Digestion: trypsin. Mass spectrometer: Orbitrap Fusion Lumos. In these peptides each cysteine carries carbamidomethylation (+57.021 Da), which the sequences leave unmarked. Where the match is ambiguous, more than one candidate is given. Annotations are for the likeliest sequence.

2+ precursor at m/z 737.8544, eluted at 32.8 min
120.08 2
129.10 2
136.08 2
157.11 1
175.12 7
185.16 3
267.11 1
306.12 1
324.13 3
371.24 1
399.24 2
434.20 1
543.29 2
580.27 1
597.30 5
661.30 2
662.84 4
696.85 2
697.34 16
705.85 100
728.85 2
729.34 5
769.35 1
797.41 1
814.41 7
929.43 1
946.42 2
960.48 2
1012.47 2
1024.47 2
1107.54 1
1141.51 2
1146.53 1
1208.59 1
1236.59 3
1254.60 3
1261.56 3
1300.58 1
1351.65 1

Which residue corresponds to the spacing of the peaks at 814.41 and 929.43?
A gap of 115.02 fits aspartate (D), residue mass 115.03.

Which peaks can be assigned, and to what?
175.12,y1 +R
814.41,y6
929.43,y7 +D
399.24,b3 +RLE
661.30,b5 +M[Oxidation]D
1024.47,b8 +ISY
1300.58,b10 +FE
157.11,y1-H2O
434.20,y3-NH3
1012.47,y8-CH4SO
1141.51,y9-CH4SO
1254.60,y10-CH4SO
597.30,b5-CH4SO
797.41,b7-CH4SO
960.48,b8-CH4SO
1107.54,b9-CH4SO
1236.59,b10-CH4SO
371.24,a3
705.85,precursor-CH4SO^2+
728.85,precursor-H2O^2+
729.34,precursor-NH3^2+
120.08,imm. F
136.08,imm. Y

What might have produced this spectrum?
* RLEM[Oxidation]DISYFER | secure, 99%